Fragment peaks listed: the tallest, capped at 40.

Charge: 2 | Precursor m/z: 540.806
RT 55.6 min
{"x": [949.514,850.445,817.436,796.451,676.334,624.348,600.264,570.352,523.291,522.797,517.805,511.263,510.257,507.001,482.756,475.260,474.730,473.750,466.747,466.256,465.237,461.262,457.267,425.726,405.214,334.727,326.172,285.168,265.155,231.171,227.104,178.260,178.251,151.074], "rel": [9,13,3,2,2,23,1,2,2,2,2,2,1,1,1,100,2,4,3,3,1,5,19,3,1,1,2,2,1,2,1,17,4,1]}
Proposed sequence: RQPELPEVI
Reliability: 0.99
Chemical formula: C48H81N13O15
Backbone bonds with an ion: 5 of 8
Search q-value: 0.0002
Measured neutral mass: 1079.597 Da
Fragment matches:
m/z 227.104: int. PE
m/z 231.171: y(2)
m/z 285.168: b(2)
m/z 326.172: int. PEV
m/z 425.726: b(7)^2
m/z 457.267: y(4)
m/z 466.256: b(8)-H2O^2
m/z 466.747: b(8)-NH3^2
m/z 475.260: b(8)^2
m/z 511.263: b(4)
m/z 570.352: y(5)
m/z 624.348: b(5)
m/z 796.451: y(7)
m/z 850.445: b(7)
m/z 949.514: b(8)

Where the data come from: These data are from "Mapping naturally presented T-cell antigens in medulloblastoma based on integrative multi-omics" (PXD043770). Sample: Homo sapiens. Experimental condition: material: brain tumor tissue; clinical group: medulloblastoma; extract: HLA class I immunoprecipitation (W6/32). Keep in mind that nobody digested this sample with a protease before measuring it. Instrument: Orbitrap Fusion Lumos; fragmentation: CID.